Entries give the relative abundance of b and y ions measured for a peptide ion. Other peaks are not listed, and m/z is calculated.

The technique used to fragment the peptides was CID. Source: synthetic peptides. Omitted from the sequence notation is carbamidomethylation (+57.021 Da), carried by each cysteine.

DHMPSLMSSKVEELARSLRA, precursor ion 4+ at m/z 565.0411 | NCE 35
180.124 : 12 [y3^2+];
201.463 : 49 [y5^3+];
223.640 : 4 [y4^2+];
225.142 : 48 [y6^3+];
241.097 : 11 [b4^2+];
246.156 : 16 [y2];
253.093 : 635 [b2];
262.836 : 7 [y7^3+];
284.613 : 20 [b5^2+];
301.690 : 9 [y5^2+];
337.209 : 15 [y6^2+];
341.155 : 15 [b6^2+];
359.240 : 36 [y3];
372.172 : 12 [b10^3+];
384.134 : 495 [b3];
393.751 : 230 [y7^2+];
405.195 : 9 [b11^3+];
424.586 : 23 [y11^3+];
446.272 : 45 [y4];
448.209 : 37 [b12^3+];
450.191 : 60 [b8^2+];
453.597 : 99 [y12^3+];
458.272 : 221 [y8^2+];
481.186 : 36 [b4];
482.607 : 196 [y13^3+];
491.223 : 50 [b13^3+];
522.793 : 171 [y9^2+];
526.287 : 191 [y14^3+];
568.218 : 21 [b5];
572.328 : 510 [y10^2+];
592.993 : 277 [y16^3+];
602.373 : 88 [y5];
604.631 : 34 [b16^3+];
607.289 : 38 [b11^2+];
633.641 : 40 [b17^3+];
636.375 : 317 [y11^2+];
671.336 : 150 [b18^3+];
671.810 : 150 [b12^2+];
673.410 : 75 [y6];
679.891 : 430 [y12^2+];
681.302 : 253 [b6];
714.710 : 153 [y19^3+];
723.370 : 1000 [b19^3+];
723.407 : 1000 [y13^2+];
736.331 : 90 [b13^2+];
786.494 : 17 [y7];
788.927 : 539 [y14^2+];
812.343 : 91 [b7];
828.392 : 21 [b15^2+];
845.469 : 209 [y15^2+];
888.985 : 340 [y16^2+];
899.375 : 39 [b8];
906.443 : 7 [b16^2+];
915.537 : 37 [y8];
937.512 : 172 [y17^2+];
986.407 : 28 [b9];
1006.501 : 2 [b18^2+];
1044.580 : 1 [y9];
1071.562 : 2 [y19^2+];
1114.502 : 3 [b10];
1143.648 : 1 [y10];
1271.743 : 1 [y11]

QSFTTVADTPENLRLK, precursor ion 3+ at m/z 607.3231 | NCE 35
216.098 : 17 [b2];
260.197 : 8 [y2];
265.195 : 3 [y4^2+];
322.216 : 28 [y5^2+];
363.166 : 13 [b3];
386.737 : 5 [y6^2+];
416.298 : 22 [y3];
435.264 : 189 [y7^2+];
464.214 : 21 [b4];
485.788 : 532 [y8^2+];
529.382 : 48 [y4];
543.301 : 196 [y9^2+];
565.262 : 8 [b5];
578.820 : 1000 [y10^2+];
628.354 : 780 [y11^2+];
643.425 : 23 [y5];
664.330 : 8 [b6];
678.878 : 851 [y12^2+];
729.402 : 401 [y13^2+];
735.367 : 4 [b7];
772.468 : 39 [y6];
780.886 : 12 [b14^2+];
802.936 : 508 [y14^2+];
837.428 : 53 [b15^2+];
846.452 : 83 [y15^2+];
850.394 : 14 [b8];
869.520 : 103 [y7];
951.442 : 6 [b9];
970.568 : 17 [y8];
1085.595 : 10 [y9];
1156.632 : 7 [y10]

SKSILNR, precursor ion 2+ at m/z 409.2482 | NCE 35
175.119 : 99 [y1];
216.134 : 285 [b2];
258.169 : 16 [y4^2+];
289.162 : 49 [y2];
303.166 : 55 [b3];
322.192 : 46 [b6^2+];
365.732 : 96 [y6^2+];
402.246 : 265 [y3];
416.250 : 27 [b4];
515.330 : 184 [y4];
529.334 : 39 [b5];
602.362 : 1000 [y5];
643.377 : 52 [b6];
730.457 : 5 [y6]

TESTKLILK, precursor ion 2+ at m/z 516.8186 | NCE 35
147.113 : 20 [y1];
231.098 : 225 [b2];
260.197 : 88 [y2];
307.734 : 5 [y5^2+];
318.130 : 25 [b3];
358.257 : 2 [y6^2+];
373.281 : 60 [y3];
387.224 : 12 [b7^2+];
401.773 : 534 [y7^2+];
419.177 : 12 [b4];
466.295 : 117 [y8^2+];
486.365 : 111 [y4];
547.272 : 24 [b5];
614.460 : 69 [y5];
660.356 : 44 [b6];
715.508 : 126 [y6];
773.440 : 160 [b7];
802.540 : 1000 [y7];
886.524 : 262 [b8];
931.582 : 12 [y8]

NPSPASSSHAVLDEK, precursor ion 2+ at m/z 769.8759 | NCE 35
276.155 : 84 [y2];
299.135 : 44 [b3];
391.182 : 73 [y3];
396.188 : 8 [b4];
406.219 : 6 [y7^2+];
433.194 : 14 [b9^2+];
467.225 : 26 [b5];
493.251 : 7 [y9^2+];
504.266 : 142 [y4];
518.246 : 16 [b11^2+];
536.767 : 25 [y10^2+];
554.257 : 36 [b6];
572.286 : 33 [y11^2+];
603.335 : 76 [y5];
620.812 : 391 [y12^2+];
632.302 : 20 [b13^2+];
641.289 : 54 [b7];
664.328 : 1000 [y13^2+];
674.372 : 78 [y6];
696.823 : 67 [b14^2+];
712.854 : 408 [y14^2+];
728.321 : 32 [b8];
811.431 : 42 [y7];
865.380 : 32 [b9];
898.463 : 67 [y8];
936.417 : 51 [b10];
985.495 : 90 [y9];
1035.485 : 186 [b11];
1072.527 : 130 [y10];
1143.564 : 49 [y11];
1148.569 : 105 [b12];
1240.617 : 731 [y12];
1263.596 : 261 [b13];
1327.649 : 73 [y13];
1392.639 : 35 [b14];
1424.702 : 1 [y14]

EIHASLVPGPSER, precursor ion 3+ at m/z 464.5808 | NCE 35
175.119 : 3 [y1];
196.100 : 1 [y3^2+];
226.119 : 1 [b4^2+];
243.134 : 2 [b2];
244.627 : 15 [y4^2+];
273.138 : 1 [y5^2+];
321.664 : 1000 [y6^2+];
326.177 : 2 [b6^2+];
371.198 : 11 [y7^2+];
375.711 : 208 [b7^2+];
380.193 : 1 [b3];
391.194 : 3 [y3];
424.237 : 23 [b8^2+];
427.740 : 1 [y8^2+];
451.230 : 3 [b4];
452.748 : 39 [b9^2+];
471.256 : 1 [y9^2+];
488.246 : 38 [y4];
538.262 : 2 [b5];
544.790 : 1 [b11^2+];
545.268 : 26 [y5];
575.304 : 5 [y11^2+];
609.312 : 1 [b12^2+];
631.846 : 1 [y12^2+];
642.321 : 224 [y6];
651.346 : 36 [b6];
741.389 : 1 [y7];
750.414 : 363 [b7];
847.467 : 1 [b8];
904.489 : 3 [b9]

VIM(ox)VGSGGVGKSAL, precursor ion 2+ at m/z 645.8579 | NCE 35
203.139 : 18 [y2];
213.160 : 21 [b2];
290.171 : 44 [y3];
316.192 : 2 [y7^2+];
360.195 : 169 [b3];
388.219 : 13 [y9^2+];
418.266 : 47 [y4];
459.264 : 67 [b4];
475.287 : 199 [y5];
501.276 : 91 [b11^2+];
516.285 : 59 [b5];
539.782 : 147 [y12^2+];
544.792 : 406 [b12^2+];
574.356 : 39 [y6];
580.311 : 1000 [b13^2+];
596.324 : 44 [y13^2+];
603.317 : 62 [b6];
631.377 : 65 [y7];
660.339 : 22 [b7];
688.399 : 105 [y8];
717.360 : 65 [b8];
775.431 : 107 [y9];
816.428 : 199 [b9];
832.452 : 240 [y10];
873.450 : 64 [b10];
931.521 : 159 [y11];
1001.545 : 174 [b11];
1078.556 : 102 [y12];
1088.577 : 128 [b12];
1159.614 : 72 [b13];
1191.640 : 1 [y13]

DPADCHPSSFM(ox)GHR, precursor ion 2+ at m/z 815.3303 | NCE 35
284.124 : 1 [b3];
312.178 : 1 [y2];
369.199 : 6 [y3];
399.151 : 8 [b4];
467.714 : 2 [y8^2+];
484.182 : 3 [b9^2+];
516.235 : 3 [y4];
536.243 : 4 [y9^2+];
557.717 : 1 [b10^2+];
559.182 : 15 [b5];
616.258 : 112 [y10^2+];
663.303 : 9 [y5];
673.772 : 45 [y11^2+];
696.241 : 52 [b6];
709.290 : 37 [y12^2+];
750.335 : 26 [y6];
757.817 : 1000 [y13^2+];
793.293 : 32 [b7];
837.367 : 8 [y7];
880.325 : 6 [b8];
934.420 : 129 [y8];
967.357 : 2 [b9];
1071.479 : 18 [y9];
1114.426 : 3 [b10];
1231.510 : 11 [y10];
1261.461 : 2 [b11];
1318.483 : 1 [b12];
1346.536 : 5 [y11];
1417.574 : 1 [y12];
1455.542 : 9 [b13]

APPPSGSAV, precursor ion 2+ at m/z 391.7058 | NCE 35
118.086 : 99 [y1];
169.097 : 22 [b2];
189.123 : 74 [y2];
266.150 : 57 [b3];
276.155 : 19 [y3];
333.177 : 282 [y4];
363.203 : 85 [b4];
420.209 : 57 [y5];
450.235 : 66 [b5];
507.256 : 26 [b6];
517.262 : 85 [y6];
594.288 : 139 [b7];
614.314 : 30 [y7];
665.325 : 1000 [b8];
711.367 : 3 [y8]